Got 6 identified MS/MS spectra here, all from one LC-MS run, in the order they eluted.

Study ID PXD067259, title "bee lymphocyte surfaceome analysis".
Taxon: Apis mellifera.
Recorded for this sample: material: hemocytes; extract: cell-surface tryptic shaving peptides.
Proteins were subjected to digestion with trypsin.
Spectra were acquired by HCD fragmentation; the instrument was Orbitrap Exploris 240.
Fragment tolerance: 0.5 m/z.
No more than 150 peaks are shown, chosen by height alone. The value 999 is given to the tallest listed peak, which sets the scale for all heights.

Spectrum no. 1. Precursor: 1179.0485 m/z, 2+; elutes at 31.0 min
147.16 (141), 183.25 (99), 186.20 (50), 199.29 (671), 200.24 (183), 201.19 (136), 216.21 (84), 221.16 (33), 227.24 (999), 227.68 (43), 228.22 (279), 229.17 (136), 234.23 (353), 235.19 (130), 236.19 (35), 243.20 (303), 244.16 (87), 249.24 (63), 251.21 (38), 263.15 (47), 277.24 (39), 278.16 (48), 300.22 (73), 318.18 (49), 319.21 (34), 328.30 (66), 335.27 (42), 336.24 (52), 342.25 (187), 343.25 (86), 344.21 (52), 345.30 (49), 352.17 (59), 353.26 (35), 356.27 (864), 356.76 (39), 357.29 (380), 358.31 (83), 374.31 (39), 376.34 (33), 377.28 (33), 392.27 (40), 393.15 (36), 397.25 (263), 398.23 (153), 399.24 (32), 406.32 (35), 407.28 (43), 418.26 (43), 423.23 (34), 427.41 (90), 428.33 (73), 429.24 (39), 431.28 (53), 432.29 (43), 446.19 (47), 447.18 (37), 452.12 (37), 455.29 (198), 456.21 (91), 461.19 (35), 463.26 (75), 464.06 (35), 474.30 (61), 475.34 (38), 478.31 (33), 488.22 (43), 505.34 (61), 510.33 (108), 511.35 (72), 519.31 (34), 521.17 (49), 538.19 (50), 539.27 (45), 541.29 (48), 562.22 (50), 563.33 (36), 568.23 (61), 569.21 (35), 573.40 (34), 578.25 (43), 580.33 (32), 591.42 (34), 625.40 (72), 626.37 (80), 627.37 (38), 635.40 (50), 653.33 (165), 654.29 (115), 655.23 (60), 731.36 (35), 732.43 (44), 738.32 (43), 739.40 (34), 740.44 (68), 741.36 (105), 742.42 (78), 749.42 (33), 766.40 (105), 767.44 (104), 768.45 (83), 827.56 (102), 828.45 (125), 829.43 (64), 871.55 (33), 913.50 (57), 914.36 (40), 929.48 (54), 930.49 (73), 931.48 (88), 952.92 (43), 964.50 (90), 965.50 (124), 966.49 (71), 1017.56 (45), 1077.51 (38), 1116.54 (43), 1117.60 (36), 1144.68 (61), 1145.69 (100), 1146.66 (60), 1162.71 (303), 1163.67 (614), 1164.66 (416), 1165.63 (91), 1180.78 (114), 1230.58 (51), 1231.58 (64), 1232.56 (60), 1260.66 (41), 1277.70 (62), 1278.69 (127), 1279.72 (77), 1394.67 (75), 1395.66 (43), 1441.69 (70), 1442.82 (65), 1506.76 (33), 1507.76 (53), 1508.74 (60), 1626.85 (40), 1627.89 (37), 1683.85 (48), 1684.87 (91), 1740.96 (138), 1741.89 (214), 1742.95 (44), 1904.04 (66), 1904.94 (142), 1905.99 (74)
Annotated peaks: 147.16 is y1 +K; 234.23 is y2 +S; 397.25 is y3 +Y; 510.33 is y4 +I; 625.40 is y5 +D; 740.44 is y6 +D; 827.56 is y7 +S; 964.50 is y8 +H; 1162.71 is y10 +PT; 1277.70 is y11 +D; 227.24 is b2 +IL; 356.27 is b3 +E; 455.29 is b4 +V; 732.43 is b7 +YGG; 216.21 is y2-H2O; 1260.66 is y11-NH3; 199.29 is a2; 328.30 is a3; 427.41 is a4
First choice: ILEVYGGGQYDPTHSDDIYSK
Chance of being right: 99%
Error: -1.5 ppm | Order taken from the database: Y5-G7, G8-Y10, P12-T13

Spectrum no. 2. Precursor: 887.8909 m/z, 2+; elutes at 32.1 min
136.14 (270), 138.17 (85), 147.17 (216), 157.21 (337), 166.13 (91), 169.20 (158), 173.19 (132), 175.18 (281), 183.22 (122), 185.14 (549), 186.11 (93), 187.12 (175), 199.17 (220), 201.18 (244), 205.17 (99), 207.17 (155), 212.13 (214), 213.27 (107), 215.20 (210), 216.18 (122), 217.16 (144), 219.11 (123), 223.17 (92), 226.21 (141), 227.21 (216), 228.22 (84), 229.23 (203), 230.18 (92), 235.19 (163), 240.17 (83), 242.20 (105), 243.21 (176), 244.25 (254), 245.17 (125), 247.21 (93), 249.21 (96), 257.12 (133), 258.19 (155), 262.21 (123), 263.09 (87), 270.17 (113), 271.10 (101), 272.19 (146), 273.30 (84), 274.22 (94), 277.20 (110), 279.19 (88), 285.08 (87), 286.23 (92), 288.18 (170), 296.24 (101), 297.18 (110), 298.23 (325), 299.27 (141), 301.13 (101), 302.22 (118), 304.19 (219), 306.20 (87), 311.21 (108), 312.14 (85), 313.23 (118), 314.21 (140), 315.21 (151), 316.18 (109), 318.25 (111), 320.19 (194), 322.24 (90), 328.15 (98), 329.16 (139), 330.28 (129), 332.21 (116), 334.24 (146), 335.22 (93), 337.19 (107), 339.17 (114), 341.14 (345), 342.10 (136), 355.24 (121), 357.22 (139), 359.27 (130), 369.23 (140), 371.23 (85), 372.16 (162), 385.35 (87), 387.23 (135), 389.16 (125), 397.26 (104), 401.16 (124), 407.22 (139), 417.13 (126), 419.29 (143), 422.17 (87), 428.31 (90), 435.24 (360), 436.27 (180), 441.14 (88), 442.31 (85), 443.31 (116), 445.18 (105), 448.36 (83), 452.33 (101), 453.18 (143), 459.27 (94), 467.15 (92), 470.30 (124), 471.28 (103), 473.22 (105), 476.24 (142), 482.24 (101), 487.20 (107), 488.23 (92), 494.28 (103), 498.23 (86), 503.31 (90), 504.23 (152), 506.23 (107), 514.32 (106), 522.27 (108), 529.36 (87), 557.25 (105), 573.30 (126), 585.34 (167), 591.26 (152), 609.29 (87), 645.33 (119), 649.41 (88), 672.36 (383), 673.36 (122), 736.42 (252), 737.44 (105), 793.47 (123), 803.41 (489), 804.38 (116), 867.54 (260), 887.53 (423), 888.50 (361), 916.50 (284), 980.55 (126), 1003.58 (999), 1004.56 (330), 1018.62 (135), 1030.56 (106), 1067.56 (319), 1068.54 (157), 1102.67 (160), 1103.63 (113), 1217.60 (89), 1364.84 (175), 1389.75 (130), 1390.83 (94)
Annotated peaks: 436.27 is y3 +NM(ox)R; 649.41 is y5 +NV; 736.42 is y6 +S; 867.54 is y7 +M; 980.55 is y8 +L; 1067.56 is y9 +S; 494.28 is b5; 609.29 is b6 +D; 419.29 is y3-NH3; 476.24 is b5-H2O; 591.26 is b6-H2O; 147.17 is a2; 157.21 is y1-H2O or b2-H2O; 175.18 is b2 or y1; 304.19 is b3-H2O or y2-H2O; 322.24 is y2 or b3; 737.44 is y6 isotope; 1068.54 is y9 isotope
First choice: SSFGDDVSLMSNVNM(ox)R
Chance of being right: 85%
Error: +0.6 ppm | Order taken from the database: S1-D5, N12-V13, N14-R16

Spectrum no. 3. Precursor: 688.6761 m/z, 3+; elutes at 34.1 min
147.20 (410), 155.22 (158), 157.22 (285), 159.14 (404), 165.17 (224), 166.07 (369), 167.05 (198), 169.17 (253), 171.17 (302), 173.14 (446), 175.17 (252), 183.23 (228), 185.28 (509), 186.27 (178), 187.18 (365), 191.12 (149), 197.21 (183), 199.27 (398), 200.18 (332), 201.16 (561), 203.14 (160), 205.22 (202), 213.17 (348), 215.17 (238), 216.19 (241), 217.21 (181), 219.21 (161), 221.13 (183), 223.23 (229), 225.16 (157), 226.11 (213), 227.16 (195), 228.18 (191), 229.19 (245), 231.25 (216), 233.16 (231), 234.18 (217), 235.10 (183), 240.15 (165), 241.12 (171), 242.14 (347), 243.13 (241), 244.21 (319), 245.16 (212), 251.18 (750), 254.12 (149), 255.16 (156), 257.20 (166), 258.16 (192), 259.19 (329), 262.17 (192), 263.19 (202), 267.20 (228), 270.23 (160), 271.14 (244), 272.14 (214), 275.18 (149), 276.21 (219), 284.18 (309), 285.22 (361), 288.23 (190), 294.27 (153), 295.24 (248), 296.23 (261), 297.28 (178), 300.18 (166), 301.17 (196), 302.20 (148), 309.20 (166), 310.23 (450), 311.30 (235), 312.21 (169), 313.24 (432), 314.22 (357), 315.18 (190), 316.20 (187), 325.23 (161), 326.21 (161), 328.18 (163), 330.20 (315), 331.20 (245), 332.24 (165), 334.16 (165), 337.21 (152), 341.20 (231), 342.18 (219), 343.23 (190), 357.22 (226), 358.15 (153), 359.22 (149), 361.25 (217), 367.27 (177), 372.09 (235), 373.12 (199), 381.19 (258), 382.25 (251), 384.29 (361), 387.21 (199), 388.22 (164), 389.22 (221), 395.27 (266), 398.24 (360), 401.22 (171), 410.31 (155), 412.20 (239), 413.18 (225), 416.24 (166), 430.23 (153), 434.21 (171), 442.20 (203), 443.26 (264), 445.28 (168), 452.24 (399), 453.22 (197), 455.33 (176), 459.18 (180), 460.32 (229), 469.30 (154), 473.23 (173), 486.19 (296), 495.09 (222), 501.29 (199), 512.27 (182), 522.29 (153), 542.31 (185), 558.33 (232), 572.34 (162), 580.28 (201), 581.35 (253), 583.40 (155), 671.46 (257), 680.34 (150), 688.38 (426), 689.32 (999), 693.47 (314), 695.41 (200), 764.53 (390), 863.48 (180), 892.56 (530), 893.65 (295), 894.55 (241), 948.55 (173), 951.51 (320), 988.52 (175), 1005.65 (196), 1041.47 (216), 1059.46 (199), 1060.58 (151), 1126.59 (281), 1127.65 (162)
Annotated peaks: 147.20 is y1 +K; 310.23 is y2 +Y; 381.19 is y3 +A; 452.24 is y4 +A; 580.28 is y5 +Q; 693.47 is y6 +L; 764.53 is y7 +A; 892.56 is y9 +GA; 1005.65 is y10 +L; 276.21 is b2 +FQ; 988.52 is b9; 1059.46 is b10 +A; 258.16 is b2-H2O; 416.24 is b4-H2O; 434.21 is b4 or y4-H2O; 893.65 is y9 isotope; 1060.58 is b10 isotope
First choice: FQGTHDTNSALGAALQAAYK
Chance of being right: 99%
Error: -0.4 ppm | Order taken from the database: F1-Q2, G3-S9, G12-A13

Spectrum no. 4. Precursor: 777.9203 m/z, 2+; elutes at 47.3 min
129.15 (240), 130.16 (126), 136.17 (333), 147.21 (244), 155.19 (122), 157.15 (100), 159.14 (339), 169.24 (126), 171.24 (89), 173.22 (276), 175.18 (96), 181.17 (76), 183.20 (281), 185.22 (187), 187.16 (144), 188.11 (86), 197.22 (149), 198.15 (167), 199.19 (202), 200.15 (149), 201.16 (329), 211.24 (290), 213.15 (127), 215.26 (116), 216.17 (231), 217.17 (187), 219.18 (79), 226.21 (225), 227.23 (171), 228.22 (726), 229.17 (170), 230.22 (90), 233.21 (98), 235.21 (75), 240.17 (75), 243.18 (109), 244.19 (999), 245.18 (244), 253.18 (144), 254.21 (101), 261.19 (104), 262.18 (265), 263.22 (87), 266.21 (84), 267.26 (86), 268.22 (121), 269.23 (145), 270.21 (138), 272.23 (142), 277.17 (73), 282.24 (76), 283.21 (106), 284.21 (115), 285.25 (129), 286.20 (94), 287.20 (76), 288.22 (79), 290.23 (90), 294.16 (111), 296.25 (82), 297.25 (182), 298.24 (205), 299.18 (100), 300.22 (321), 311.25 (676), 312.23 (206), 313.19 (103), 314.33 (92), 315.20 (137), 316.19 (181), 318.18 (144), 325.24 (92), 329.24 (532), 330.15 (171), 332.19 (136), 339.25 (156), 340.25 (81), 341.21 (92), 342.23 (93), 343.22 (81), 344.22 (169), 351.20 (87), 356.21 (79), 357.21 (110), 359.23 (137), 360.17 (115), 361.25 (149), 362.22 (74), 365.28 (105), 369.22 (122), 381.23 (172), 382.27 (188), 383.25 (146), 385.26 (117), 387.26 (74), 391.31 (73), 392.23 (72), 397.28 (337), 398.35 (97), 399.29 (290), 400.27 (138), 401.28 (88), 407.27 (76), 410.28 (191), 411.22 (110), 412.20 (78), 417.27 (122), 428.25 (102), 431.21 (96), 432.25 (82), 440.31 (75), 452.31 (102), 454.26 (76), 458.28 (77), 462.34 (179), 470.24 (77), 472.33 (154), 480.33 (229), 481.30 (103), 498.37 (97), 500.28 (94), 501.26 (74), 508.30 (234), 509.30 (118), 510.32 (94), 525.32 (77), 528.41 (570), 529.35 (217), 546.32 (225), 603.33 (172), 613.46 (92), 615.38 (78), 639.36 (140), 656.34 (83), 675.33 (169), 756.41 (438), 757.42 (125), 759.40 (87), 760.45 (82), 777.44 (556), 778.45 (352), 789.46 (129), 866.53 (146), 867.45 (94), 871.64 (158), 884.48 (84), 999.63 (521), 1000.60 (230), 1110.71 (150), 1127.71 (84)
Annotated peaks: 147.21 is y1 +K; 244.19 is y2 +P; 359.23 is y3 +D; 472.33 is y4 +L; 603.33 is y5 +M; 789.46 is y6 +W; 999.63 is y8 +PL; 1127.71 is y9 +Q; 228.22 is b2 +IN; 329.24 is b3 +T; 428.25 is b4 +V; 129.15 is y1-H2O; 226.21 is y2-H2O; 341.21 is y3-H2O; 342.23 is y3-NH3; 454.26 is y4-H2O; 211.24 is b2-NH3; 311.25 is b3-H2O; 410.28 is b4-H2O; 528.41 is a5; 159.14 is Imm-W; 1000.60 is y8 isotope
First choice: INTVQPLWMLDPK
Chance of being right: 99%
Error: -1.0 ppm | Order taken from the database: I1-N2, P6-L7

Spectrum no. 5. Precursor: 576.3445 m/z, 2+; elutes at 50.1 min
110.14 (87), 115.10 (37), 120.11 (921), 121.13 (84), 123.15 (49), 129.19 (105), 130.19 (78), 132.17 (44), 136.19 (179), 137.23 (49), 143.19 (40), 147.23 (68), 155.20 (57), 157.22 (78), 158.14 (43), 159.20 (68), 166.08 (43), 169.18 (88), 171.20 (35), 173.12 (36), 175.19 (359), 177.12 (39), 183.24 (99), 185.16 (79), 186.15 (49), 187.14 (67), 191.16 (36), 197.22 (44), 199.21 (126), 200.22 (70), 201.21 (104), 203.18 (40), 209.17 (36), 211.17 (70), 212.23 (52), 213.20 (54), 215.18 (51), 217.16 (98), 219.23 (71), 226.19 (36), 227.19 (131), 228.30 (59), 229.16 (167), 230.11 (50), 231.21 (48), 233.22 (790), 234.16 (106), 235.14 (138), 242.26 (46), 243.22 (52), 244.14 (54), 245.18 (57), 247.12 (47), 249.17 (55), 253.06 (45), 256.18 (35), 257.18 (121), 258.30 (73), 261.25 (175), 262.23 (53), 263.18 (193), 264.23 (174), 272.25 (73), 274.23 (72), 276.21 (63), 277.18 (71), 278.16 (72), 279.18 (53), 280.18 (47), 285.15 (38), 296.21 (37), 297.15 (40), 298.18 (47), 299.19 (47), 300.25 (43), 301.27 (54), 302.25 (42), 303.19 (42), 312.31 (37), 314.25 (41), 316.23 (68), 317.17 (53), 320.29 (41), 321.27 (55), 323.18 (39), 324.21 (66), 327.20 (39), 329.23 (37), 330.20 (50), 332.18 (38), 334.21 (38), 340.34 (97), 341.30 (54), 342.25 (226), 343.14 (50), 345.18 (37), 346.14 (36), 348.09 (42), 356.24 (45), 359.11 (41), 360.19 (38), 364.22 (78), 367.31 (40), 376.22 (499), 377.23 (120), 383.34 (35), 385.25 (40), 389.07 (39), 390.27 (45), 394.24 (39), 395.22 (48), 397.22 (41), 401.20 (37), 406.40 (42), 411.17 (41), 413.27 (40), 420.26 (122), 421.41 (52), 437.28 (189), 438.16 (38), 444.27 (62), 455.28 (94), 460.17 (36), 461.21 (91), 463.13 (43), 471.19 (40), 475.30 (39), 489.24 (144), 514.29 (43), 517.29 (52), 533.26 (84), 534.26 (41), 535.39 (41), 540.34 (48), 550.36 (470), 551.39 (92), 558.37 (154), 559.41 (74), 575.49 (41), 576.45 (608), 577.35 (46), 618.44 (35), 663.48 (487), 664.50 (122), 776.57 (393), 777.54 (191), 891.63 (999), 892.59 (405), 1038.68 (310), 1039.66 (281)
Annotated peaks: 175.19 is y1 +R; 274.23 is y2 +V; 437.28 is y3 +Y; 550.36 is y4 +L; 663.48 is y5 +L; 776.57 is y6 +L; 891.63 is y7 +D; 1038.68 is y8 +F; 261.25 is b2 +IF; 376.22 is b3 +D; 489.24 is b4 +L; 257.18 is y2-NH3; 420.26 is y3-NH3; 243.22 is b2-H2O; 233.22 is a2; 120.11 is Imm-F; 136.19 is Imm-Y; 377.23 is b3 isotope; 438.16 is y3 isotope; 551.39 is y4 isotope; 664.50 is y5 isotope; 777.54 is y6 isotope; 892.59 is y7 isotope
First choice: IFDLLLYVR
Chance of being right: 99%
Error: -0.5 ppm | Order taken from the database: none

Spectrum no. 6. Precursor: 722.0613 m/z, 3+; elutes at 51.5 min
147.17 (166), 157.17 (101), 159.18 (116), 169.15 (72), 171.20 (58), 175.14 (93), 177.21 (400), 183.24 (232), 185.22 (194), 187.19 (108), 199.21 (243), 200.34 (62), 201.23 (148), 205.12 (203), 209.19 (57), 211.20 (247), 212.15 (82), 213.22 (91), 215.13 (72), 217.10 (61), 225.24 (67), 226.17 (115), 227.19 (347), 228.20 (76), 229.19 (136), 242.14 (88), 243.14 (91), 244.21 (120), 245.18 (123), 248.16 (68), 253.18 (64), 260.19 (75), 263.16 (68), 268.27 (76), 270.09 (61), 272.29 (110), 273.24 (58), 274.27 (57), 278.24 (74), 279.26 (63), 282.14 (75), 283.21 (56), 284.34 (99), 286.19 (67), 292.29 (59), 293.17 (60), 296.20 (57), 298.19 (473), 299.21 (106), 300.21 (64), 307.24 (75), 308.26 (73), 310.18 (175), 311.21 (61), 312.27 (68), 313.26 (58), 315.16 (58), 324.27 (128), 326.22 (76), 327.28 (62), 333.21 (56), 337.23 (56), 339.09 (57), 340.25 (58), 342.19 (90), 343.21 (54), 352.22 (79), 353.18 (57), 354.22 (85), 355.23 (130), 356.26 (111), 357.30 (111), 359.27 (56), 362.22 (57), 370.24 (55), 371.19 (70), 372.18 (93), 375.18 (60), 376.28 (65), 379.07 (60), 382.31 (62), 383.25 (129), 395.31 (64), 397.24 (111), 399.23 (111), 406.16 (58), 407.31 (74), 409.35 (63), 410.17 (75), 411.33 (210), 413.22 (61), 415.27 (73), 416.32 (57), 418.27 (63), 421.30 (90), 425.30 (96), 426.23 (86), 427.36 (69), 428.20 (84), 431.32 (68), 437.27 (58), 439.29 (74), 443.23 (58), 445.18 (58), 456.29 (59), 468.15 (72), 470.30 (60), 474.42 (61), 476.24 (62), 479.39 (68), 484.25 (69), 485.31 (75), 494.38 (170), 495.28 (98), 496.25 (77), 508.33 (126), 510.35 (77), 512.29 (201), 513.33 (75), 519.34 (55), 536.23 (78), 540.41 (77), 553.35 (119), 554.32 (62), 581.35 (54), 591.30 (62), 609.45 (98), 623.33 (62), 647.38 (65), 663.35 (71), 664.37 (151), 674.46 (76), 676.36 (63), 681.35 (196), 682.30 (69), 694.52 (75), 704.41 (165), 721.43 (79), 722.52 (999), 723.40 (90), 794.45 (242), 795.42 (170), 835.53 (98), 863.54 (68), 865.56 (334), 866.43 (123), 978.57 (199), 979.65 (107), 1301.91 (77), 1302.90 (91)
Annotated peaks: 147.17 is y1 +K; 310.18 is y2 +Y; 439.29 is y3 +E; 553.35 is y4 +N; 681.35 is y5 +Q; 794.45 is y6 +I; 865.56 is y7 +A; 978.57 is y8 +L; 205.12 is b2 +GF; 352.22 is b3 +F; 293.17 is y2-NH3; 536.23 is y4-NH3; 663.35 is y5-H2O; 664.37 is y5-NH3; 177.21 is a2; 421.30 is a4 or y3-H2O; 682.30 is y5 isotope; 866.43 is y7 isotope; 979.65 is y8 isotope
First choice: GFFPEALTPLILAIQNEYK
Chance of being right: 99%
Error: +0.2 ppm | Order taken from the database: G1-F2, P4-I11